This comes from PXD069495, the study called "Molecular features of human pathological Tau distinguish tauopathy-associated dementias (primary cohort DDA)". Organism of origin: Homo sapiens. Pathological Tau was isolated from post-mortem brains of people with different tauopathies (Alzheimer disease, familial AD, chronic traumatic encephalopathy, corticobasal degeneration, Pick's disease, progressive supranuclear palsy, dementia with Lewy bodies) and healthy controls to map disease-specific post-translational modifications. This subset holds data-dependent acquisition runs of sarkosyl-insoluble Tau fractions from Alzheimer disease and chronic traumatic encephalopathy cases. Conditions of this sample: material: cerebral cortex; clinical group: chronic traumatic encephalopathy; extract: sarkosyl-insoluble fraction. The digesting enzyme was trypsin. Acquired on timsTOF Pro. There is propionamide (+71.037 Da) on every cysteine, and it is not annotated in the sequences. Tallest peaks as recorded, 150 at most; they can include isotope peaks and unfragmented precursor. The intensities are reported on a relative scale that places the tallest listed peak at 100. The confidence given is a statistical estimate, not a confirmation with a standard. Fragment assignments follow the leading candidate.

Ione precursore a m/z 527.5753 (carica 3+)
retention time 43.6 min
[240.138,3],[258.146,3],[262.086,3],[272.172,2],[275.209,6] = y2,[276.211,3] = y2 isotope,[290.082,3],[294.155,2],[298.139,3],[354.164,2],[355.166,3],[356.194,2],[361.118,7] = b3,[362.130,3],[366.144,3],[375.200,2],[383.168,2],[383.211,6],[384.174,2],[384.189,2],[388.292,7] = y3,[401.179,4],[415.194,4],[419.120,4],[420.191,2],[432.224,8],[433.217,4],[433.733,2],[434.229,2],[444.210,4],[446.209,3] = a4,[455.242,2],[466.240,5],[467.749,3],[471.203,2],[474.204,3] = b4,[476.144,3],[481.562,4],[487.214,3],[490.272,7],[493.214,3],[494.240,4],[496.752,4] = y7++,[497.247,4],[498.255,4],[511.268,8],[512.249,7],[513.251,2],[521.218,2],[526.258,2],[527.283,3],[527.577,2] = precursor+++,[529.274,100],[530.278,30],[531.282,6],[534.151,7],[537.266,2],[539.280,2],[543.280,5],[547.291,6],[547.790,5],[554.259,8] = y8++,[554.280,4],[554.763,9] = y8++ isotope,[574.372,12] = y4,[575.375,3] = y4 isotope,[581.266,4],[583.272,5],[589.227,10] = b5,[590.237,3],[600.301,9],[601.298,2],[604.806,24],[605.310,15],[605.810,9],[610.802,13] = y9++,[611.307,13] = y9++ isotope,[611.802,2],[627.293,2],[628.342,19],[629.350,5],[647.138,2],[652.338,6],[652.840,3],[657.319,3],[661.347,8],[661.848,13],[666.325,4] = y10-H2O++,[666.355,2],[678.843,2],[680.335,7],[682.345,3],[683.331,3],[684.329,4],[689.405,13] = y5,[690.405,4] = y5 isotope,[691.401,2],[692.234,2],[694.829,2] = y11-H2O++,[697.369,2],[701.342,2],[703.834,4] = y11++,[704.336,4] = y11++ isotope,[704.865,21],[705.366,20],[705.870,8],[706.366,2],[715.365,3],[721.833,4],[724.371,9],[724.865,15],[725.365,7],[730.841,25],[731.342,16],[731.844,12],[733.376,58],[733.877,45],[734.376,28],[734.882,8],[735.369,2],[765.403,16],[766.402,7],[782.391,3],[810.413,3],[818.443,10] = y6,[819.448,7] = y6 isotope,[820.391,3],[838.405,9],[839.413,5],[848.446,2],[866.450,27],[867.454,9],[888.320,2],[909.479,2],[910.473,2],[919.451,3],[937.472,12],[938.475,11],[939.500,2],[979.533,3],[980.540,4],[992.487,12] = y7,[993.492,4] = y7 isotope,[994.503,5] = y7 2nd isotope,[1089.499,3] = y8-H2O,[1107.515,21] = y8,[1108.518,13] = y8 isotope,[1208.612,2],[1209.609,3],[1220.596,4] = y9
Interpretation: CGEIDCEDWIKK
Probability: 0.99
Runners-up: -
Chemical formula: C67H105N17O23S2
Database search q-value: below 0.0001
Species: Homo sapiens
Specificity: one end was not made by the enzyme